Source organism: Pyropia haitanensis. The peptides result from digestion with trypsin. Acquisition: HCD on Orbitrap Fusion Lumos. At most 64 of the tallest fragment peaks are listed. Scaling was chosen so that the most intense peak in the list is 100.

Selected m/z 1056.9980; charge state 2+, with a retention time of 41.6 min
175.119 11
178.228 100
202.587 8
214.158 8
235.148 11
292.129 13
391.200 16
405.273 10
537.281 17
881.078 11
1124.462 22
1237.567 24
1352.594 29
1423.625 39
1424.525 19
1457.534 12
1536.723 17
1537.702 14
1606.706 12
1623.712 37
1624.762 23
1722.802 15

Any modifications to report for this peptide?
No modification to report.

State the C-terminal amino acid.
R = arginine.

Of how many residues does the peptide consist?
Its length is 18 residues.

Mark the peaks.
y1 at 175.119, y4 at 537.281, y9 at 1124.462, y10 at 1237.567, y11 at 1352.594, y12 at 1423.625, y13 at 1536.723, y14 at 1623.712, y15 at 1722.802, b3 at 391.200, y14-NH3 at 1606.706, a2 at 235.148, int YQ at 292.129

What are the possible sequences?
VYQVSLADLNNDEDQAYR
ID confidence: near certain

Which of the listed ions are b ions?
b3.

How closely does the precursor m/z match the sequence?
Against the calculated m/z of 1056.9953, the error is +2.6 ppm.

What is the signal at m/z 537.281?
It is y4 at m/z 537.281: the last 4 residues (QAYR), charge 1+.

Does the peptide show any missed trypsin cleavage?
Missed cleavages: none.